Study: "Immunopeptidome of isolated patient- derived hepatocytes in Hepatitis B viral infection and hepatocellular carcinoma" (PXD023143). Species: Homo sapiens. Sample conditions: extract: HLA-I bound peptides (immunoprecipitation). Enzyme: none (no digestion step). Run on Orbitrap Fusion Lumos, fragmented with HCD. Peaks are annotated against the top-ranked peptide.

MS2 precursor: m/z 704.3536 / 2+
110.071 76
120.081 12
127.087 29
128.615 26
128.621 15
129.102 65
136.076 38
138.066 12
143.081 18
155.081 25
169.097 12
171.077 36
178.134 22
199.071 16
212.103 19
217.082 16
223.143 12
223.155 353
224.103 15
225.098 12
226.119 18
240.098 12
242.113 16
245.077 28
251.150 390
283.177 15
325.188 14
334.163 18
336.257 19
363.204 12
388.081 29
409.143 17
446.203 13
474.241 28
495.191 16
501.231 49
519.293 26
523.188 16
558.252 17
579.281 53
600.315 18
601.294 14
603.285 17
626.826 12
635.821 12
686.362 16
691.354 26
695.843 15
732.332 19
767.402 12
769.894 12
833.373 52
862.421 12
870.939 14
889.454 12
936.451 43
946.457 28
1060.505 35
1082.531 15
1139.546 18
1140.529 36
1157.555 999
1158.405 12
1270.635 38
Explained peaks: 474.241 (y4) | 603.285 (y5) | 732.332 (y6) | 833.373 (y7) | 946.457 (y8) | 1060.505 (y9) | 1157.555 (y10) | 579.281 (y10++) | 1270.635 (y11) | 635.821 (y11++) | 251.150 (b2) | 1139.546 (y10-H2O) | 1140.529 (y10-NH3) | 626.826 (y11-H2O++) | 601.294 (b10-NH3++) | 223.155 (a2) | 695.843 (precursor-NH3++) | 212.103 (int. PN) | 325.188 (int. LPN) | 110.071 (imm. H)
First choice: HLPNLTEEQRNG (very high, 99%)
Modified residues: none
Molecular formula: C58H94N20O21
Calculated monoisotopic mass: 1406.6902 Da
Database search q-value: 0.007
Source protein: Immunoglobulin G-binding protein A (spa, P38507)
Neutral mass: 1406.693 Da